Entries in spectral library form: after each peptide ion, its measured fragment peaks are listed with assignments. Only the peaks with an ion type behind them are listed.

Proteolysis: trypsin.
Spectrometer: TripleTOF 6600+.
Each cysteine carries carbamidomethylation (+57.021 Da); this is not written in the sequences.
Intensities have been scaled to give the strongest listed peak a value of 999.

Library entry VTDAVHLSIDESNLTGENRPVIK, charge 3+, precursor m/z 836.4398
BEGIN PEAKS
m/z 129.102 intensité 52 <y1-H2O>
m/z 201.125 intensité 187 <b2>
m/z 387.185 intensité 124 <b4>
m/z 456.318 intensité 124 <y4>
m/z 526.275 intensité 124 <b10²⁺>
m/z 623.307 intensité 124 <b6>
m/z 726.467 intensité 124 <y6>
m/z 728.899 intensité 124 <y13²⁺>
m/z 736.402 intensité 124 <b7>
m/z 803.424 intensité 124 <y22³⁺>
m/z 912.522 intensité 311 <y8>
m/z 942.996 intensité 373 <y17²⁺>
m/z 1011.550 intensité 124 <y18²⁺>
m/z 1013.584 intensité 84 <y9>
m/z 1026.494 intensité 124 <b19²⁺>
m/z 1061.056 intensité 124 <y19²⁺>
m/z 1267.600 intensité 124 <b12>
m/z 2507.305 intensité 999 <p>
END PEAKS
Estimated confidence: high

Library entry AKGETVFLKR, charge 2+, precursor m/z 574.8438
BEGIN PEAKS
m/z 200.139 intensité 29 <b2>
m/z 563.366 intensité 11 <y4>
m/z 662.434 intensité 15 <y5>
m/z 763.486 intensité 27 <y6>
m/z 892.524 intensité 10 <y7>
m/z 949.546 intensité 134 <y8>
m/z 1077.651 intensité 16 <y9>
m/z 1148.681 intensité 999 <p>
END PEAKS
Estimated confidence: high